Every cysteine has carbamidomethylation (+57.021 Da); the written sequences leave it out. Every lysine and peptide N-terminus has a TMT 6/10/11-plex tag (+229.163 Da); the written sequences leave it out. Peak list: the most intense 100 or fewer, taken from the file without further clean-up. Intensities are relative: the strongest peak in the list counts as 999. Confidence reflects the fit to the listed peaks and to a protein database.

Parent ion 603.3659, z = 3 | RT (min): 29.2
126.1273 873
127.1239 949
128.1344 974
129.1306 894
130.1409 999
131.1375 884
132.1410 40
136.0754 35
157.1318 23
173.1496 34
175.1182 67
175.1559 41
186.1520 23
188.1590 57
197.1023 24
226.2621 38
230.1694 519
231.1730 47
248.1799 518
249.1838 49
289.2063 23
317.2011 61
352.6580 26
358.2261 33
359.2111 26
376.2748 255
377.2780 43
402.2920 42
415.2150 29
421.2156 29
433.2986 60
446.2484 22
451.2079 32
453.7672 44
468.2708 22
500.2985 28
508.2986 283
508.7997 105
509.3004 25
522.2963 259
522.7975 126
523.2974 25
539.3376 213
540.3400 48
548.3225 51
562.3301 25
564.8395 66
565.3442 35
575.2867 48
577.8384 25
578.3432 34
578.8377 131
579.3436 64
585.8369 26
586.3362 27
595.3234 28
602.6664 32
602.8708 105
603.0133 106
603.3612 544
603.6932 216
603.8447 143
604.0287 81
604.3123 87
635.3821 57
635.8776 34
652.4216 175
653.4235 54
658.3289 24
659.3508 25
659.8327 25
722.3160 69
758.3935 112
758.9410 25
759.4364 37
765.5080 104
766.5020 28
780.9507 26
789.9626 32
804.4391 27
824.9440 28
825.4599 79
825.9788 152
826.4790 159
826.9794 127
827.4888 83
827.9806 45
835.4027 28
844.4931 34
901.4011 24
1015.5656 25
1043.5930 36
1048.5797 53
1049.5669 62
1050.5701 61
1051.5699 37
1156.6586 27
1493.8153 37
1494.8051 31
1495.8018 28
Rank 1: ICLDLQALLYK (prob. 0.75)
Measured neutral mass: 1807.076 Da
Peak labels: y1 376.2748; y2 539.3376; y3 652.4216; y4 765.5080; b8 1156.6586; precursor^3 603.3612; Imm-Y 136.0754; tag ion 230.1694; reporter ion 126.1273; reporter ion 127.1239; reporter ion 128.1344; reporter ion 129.1306; reporter ion 130.1409; reporter ion 131.1375; reporter ion isotope 132.1410; tag ion isotope 231.1730; y1 isotope 377.2780; y2 isotope 540.3400; precursor^3 isotope 603.6932; precursor^3 2nd isotope 604.0287; y3 isotope 653.4235

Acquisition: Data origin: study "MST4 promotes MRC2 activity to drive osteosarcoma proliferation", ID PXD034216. organism=Homo sapiens. Recorded for this sample: strain: SaOS-2; material: osteosarcoma cells; tmt mix: MST4 overexpression and empty vector control, three replicates each. Digested with trypsin. Acquired on Orbitrap Fusion with HCD.